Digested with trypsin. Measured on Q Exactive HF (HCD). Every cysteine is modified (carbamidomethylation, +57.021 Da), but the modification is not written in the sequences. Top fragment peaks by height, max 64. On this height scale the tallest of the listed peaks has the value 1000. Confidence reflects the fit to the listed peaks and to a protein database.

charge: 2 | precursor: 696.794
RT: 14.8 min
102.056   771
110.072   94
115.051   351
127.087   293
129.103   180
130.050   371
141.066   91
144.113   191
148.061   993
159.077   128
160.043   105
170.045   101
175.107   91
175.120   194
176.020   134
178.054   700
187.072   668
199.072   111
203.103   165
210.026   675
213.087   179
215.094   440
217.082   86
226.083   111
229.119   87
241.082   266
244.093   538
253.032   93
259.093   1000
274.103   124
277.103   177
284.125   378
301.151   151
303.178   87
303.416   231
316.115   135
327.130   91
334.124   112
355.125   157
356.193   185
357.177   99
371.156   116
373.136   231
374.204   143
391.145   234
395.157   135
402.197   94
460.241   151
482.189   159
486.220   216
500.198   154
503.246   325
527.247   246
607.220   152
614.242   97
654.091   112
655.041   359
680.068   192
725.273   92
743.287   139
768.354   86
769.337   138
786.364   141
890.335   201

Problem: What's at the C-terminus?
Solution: E (glutamate).

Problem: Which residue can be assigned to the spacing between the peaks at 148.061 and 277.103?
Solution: A residue mass of 129.043, that of glutamate (E), matches the observed gap of 129.042.

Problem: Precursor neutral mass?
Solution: 1391.573 Da, i.e. (m/z − 1.00728) × 2.

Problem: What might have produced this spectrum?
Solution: TTK[+43.0058]EPDASEGGEE
Match probability: 90%

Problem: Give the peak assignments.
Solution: 259.09 (y2-H2O), 148.06 (y1), 102.06 (E immonium), 244.09 (int(EGG)), 284.13 (int(PDA)), 130.05 (y1-H2O), 503.25 (b4), 391.15 (y4), 373.14 (y4-H2O), 486.22 (b4-NH3), 890.34 (y9), 356.19 (b3-H2O), 277.10 (y2), 203.10 (b2), 500.20 (int(PDASE)), 607.22 (y6), 374.20 (b3), 786.36 (b7), 769.34 (b7-NH3), 316.12 (y3-H2O), 274.10 (int(DAS)), 371.16 (int(PDAS)), 334.12 (y3), 226.08 (int(EGG-H2O)), 357.18 (b3-NH3), 402.20 (int(TK[+43.0058]E)), 175.11 (a2), 768.35 (b7-H2O)

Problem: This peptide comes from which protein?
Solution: CRISPR-associated protein Csb1 (csb, A0A0S4KVR9), residues 375 to 387.

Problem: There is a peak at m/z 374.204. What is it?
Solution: m/z 374.204 = b3; the first 3 residues (TTK), charge 1+.

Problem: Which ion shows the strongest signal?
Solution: Ion y2-H2O is the peak at m/z 259.093: the last 2 residues (EE), charge 1+ after loss of water.